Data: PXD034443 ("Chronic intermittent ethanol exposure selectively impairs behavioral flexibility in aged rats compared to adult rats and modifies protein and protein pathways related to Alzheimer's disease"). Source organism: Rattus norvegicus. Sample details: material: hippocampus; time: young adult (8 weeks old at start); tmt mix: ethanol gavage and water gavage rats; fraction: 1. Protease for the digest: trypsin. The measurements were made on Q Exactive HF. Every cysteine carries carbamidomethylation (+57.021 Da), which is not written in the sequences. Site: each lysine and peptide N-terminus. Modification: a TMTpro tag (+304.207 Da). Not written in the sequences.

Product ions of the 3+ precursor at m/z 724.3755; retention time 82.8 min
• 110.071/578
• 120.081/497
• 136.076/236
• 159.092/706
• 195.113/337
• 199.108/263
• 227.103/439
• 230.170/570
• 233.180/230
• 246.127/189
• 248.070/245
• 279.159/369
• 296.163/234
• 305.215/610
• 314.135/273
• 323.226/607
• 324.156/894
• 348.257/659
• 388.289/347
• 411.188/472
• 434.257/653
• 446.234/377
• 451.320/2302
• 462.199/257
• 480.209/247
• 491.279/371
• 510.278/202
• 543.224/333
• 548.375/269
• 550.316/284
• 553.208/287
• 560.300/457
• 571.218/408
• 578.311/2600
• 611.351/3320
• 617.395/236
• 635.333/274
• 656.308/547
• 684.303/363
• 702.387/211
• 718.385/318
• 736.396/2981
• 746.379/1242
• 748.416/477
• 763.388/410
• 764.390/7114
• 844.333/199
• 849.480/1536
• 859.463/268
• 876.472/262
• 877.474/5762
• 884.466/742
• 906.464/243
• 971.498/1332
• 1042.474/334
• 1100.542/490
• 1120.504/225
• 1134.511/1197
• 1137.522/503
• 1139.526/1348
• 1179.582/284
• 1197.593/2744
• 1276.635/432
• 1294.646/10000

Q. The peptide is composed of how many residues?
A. 13 residues.

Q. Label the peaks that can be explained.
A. 159.092 is imm. W | 195.113 is internal-PP | 199.108 is internal-PE-CO | 227.103 is internal-PE | 248.070 is internal-SC | 305.215 is intact tag | 314.135 is internal-PES | 324.156 is internal-PPE | 411.188 is internal-PPES | 434.257 is b1 | 451.320 is y1 | 491.279 is b2 | 550.316 is a3 | 560.300 is b3-H2O | 571.218 is internal-PPESC | 578.311 is b3 | 611.351 is y2 | 684.303 is internal-PPESCL | 736.396 is a4 | 746.379 is b4-H2O | 764.390 is b4 | 849.480 is a5 | 859.463 is b5-H2O | 877.474 is b5 | 884.466 is y4 | 971.498 is y5 | 1100.542 is y6 | 1179.582 is y7-H2O | 1197.593 is y7 | 1276.635 is y8-H2O | 1294.646 is y8

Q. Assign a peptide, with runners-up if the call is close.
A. EGSWIPPESCLCK
P(correct): 99%

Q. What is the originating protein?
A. IQ motif containing GTPase activating protein 2 (Iqgap2, A0A8I6AM38), residues 619 to 631.